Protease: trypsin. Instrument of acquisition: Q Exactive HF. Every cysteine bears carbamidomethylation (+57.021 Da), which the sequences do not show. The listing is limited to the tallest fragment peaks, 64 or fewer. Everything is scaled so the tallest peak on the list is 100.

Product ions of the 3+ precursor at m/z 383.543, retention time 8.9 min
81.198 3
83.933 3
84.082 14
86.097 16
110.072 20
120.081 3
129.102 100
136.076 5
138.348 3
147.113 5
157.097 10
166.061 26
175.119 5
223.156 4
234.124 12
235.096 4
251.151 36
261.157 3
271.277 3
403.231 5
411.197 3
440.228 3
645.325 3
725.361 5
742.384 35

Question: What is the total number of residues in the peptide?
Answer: 11 residues long.

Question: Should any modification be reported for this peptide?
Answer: No, nothing to report.

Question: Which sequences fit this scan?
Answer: GVIHPNQAANK
Confidence: 0.99

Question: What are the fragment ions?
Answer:
* 84.082 = imm. K-NH3
* 86.097 = imm. L/I
* 110.072 = imm. H
* 129.102 = a2
* 147.113 = y1
* 157.097 = b2
* 223.156 = IH-CO internal
* 251.151 = IH internal
* 261.157 = y2
* 403.231 = y4
* 411.197 = PNQA internal
* 440.228 = y8^2+
* 645.325 = y6
* 725.361 = y7-NH3
* 742.384 = y7

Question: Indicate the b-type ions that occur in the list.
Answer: b2.

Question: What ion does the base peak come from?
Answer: mz=129.102; ion=a2; description=the first 2 residues (GV), charge 1+, minus CO